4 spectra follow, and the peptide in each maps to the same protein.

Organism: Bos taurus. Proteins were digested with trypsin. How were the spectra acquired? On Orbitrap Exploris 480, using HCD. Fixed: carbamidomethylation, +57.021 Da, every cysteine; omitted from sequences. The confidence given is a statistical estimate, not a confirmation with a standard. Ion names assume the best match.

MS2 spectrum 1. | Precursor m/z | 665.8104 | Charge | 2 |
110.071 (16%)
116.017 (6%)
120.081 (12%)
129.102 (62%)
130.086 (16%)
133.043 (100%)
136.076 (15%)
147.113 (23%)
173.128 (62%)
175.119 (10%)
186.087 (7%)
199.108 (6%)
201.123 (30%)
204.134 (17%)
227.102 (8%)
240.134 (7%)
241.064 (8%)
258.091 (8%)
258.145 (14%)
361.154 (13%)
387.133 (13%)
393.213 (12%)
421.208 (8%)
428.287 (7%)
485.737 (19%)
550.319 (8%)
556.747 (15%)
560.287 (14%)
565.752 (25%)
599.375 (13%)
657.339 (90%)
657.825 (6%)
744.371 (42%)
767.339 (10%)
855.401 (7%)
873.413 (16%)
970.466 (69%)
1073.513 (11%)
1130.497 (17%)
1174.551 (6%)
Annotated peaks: 133.043 is imm(C(cam)) | 657.339 is y6 | 970.466 is y9 | 173.128 is a2 | 129.102 is y1-H2O | 744.371 is y7 | 201.123 is b2 | 565.752 is y10^2 | 147.113 is y1 | 485.737 is y9^2 | 204.134 is y2 | 1130.497 is y10 | 873.413 is y8 | 130.086 is y1-NH3 | 556.747 is y10-H2O^2 | 560.287 is y5 | 361.154 is b3 | 387.133 is CPE internal | 227.102 is PE internal | 258.091 is CP internal | 855.401 is y8-H2O | 199.108 is PE-CO internal
Ranked matches: {"TVCPESPPCVGK": "very high, 99%"}

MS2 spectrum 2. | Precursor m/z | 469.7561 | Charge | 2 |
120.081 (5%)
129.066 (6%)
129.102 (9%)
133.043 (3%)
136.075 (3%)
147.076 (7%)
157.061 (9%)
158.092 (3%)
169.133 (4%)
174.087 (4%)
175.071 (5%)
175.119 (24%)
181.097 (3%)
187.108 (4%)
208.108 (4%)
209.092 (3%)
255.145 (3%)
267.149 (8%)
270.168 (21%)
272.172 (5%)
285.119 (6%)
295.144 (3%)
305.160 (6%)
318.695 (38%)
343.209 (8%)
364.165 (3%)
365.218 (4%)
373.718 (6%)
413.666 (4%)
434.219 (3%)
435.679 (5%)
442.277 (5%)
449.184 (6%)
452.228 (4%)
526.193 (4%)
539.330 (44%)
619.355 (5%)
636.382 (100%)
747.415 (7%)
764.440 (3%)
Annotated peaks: 636.382 is y6 | 539.330 is y5 | 318.695 is y6^2 | 175.119 is y1 | 270.168 is y5^2 | 157.061 is b2-H2O | 343.209 is y3 | 147.076 is a2 | 747.415 is y7-NH3 | 285.119 is b3-H2O | 442.277 is y4 | 175.071 is b2 | 272.172 is y2 | 619.355 is y6-NH3 | 365.218 is PPVA internal | 255.145 is y2-NH3 | 158.092 is y1-NH3 | 764.440 is y7
Ranked matches: {"SSQPPVAPR": "very high, 99%"}

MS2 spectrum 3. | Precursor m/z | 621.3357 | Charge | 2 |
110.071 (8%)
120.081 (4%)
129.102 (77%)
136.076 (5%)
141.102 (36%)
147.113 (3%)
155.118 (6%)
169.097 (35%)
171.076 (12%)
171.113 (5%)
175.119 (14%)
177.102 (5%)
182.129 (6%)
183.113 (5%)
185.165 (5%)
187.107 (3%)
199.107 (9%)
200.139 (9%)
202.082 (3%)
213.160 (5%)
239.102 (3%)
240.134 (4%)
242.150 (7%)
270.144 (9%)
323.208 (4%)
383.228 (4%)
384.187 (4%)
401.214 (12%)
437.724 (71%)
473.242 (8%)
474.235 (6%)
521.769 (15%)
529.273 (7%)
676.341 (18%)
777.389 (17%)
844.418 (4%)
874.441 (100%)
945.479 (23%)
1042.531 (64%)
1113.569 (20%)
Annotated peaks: 874.441 is y7 | 437.724 is y7^2 | 1042.531 is y9 | 141.102 is AP-CO internal | 169.097 is AP internal | 945.479 is y8 | 1113.569 is y10 | 676.341 is y5 | 777.389 is y6 | 521.769 is y9^2 | 175.119 is y1 | 401.214 is y3 | 200.139 is b2 | 270.144 is APT internal | 199.107 is PT internal | 473.242 is y8^2 | 529.273 is y4 | 474.235 is PTFQ internal | 182.129 is b2-H2O | 171.113 is PT-CO internal | 183.113 is b2-NH3 | 240.134 is APA internal | 120.081 is imm(F) | 384.187 is y3-NH3
Ranked matches: {"KAPAPTFQPER": "very high, 99%"}

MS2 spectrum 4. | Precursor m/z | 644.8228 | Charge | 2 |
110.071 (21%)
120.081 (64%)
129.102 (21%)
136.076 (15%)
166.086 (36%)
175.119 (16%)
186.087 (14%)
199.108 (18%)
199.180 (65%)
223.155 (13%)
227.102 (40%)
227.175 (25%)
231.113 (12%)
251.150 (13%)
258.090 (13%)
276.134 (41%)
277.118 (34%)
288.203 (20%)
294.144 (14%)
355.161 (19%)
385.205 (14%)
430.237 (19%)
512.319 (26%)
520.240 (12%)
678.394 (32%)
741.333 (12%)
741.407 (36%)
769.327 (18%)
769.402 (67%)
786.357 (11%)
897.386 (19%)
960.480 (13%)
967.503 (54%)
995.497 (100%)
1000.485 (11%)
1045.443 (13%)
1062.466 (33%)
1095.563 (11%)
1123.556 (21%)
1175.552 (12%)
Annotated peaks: 995.497 is b8 | 769.402 is b6 | 199.180 is a2 | 120.081 is imm(F) | 967.503 is a8 | 276.134 is y2-H2O | 227.102 is PE internal | 166.086 is y1 | 741.407 is a6 | 277.118 is y2-NH3 | 1062.466 is y8 | 512.319 is b4 | 227.175 is b2 | 1123.556 is b9 | 355.161 is PEQ internal | 199.108 is PE-CO internal | 385.205 is b6^2 | 294.144 is y2 | 258.090 is PC internal | 1045.443 is y8-NH3 | 520.240 is y4 | 1175.552 is y9 | 1095.563 is a9
Ranked matches: {"LLERPCPEQF": "very high, 99%"}

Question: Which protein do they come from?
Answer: Ankyrin repeat domain 33B (ANKRD33B, E1BQ20).

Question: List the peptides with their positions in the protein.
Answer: LLERPCPEQF (246-255), TVCPESPPCVGK (326-337), SSQPPVAPR (389-397), KAPAPTFQPER (425-435).

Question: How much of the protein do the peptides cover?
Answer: Of 488 residues, they cover 42 (9%).